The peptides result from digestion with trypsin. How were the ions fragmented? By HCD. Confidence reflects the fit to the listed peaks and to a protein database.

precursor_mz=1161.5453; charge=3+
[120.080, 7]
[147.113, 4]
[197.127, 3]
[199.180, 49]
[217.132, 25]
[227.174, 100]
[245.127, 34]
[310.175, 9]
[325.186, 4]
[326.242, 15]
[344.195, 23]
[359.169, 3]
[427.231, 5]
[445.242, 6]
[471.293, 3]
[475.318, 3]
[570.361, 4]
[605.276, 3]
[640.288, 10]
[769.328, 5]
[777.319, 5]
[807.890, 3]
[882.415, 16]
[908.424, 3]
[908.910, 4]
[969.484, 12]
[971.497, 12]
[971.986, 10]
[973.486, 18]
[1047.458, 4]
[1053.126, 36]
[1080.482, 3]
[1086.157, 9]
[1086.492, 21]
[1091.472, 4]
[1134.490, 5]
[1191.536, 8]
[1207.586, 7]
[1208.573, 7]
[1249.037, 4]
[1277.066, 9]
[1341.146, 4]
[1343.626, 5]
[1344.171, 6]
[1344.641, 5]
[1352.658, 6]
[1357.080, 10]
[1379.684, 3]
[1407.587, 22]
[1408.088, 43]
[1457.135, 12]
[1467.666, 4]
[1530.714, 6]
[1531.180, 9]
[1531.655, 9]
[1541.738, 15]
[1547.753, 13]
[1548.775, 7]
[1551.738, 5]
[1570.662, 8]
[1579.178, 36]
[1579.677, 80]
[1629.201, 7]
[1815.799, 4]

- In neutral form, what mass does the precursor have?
  The m/z less the proton mass (1.00728), all multiplied by 3, is 3481.614 Da.

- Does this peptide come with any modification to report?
  Affirmative: carbamidomethylation on C8.

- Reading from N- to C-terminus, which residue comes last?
  The residue is lysine (K).

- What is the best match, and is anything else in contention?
  IIVPFVTC[+57.0215]GDLSSYDSDRSYPLDLEGGSEYK
Posterior probability: 99%

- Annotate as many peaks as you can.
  [(120.080, "F immonium"), (147.113, "y1"), (197.127, "int(VP)"), (199.180, "a2"), (217.132, "int(PF-CO)"), (227.174, "b2"), (245.127, "int(PF)"), (310.175, "y2"), (326.242, "b3"), (344.195, "int(VPF)"), (445.242, "int(PFVT)"), (570.361, "b5"), (605.276, "int(PFVTC[+57.0215])"), (640.288, "y6"), (769.328, "y7"), (882.415, "y8"), (908.424, "y16 2+"), (1047.458, "y18 2+"), (1053.126, "y28 3+"), (1086.157, "y29 3+"), (1086.492, "y29 3+ 13C"), (1134.490, "y20 2+"), (1207.586, "y11"), (1277.066, "y23 2+"), (1352.658, "y12-H2O"), (1357.080, "y24 2+"), (1407.587, "y25 2+"), (1408.088, "y25 2+ 13C"), (1457.135, "y26 2+"), (1570.662, "y28-NH3 2+"), (1579.178, "y28 2+"), (1579.677, "y28 2+ 13C"), (1815.799, "y16")]